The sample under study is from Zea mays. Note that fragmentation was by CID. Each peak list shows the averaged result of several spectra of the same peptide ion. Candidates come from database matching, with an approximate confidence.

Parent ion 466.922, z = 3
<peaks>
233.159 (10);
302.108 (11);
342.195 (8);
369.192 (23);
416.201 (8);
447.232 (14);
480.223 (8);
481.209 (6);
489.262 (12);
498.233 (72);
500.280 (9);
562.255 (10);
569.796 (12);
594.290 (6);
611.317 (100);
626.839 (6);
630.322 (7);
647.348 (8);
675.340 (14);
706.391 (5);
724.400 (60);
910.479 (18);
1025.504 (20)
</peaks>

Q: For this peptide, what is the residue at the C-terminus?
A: The residue is arginine (R).

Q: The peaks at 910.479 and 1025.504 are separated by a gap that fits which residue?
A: It works out to 115.025, which fits aspartate (D) (residue mass 115.027).

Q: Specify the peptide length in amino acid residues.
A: Number of residues: 11.

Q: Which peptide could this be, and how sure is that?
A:
* FLLDWLIEGHR | confident

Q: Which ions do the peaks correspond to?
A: 369.192 y3 | 498.233 y4 | 611.317 y5 | 724.400 y6 | 910.479 y7 | 1025.504 y8 | 569.796 y9²⁺ | 489.262 b4 | 675.340 b5 | 480.223 y4-H2O | 481.209 y4-NH3 | 594.290 y5-NH3 | 706.391 y6-H2O | 447.232 y7-NH3²⁺ | 233.159 a2 | 647.348 a5 | 302.108 internal DW | 342.195 internal LLD

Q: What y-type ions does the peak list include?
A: y3, y4, y5, y6, y7, y8 and y9.

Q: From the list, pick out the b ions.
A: b4 and b5.

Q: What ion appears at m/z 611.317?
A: That's y5 at m/z 611.317, in other words the last 5 residues (IEGHR), charge 1+.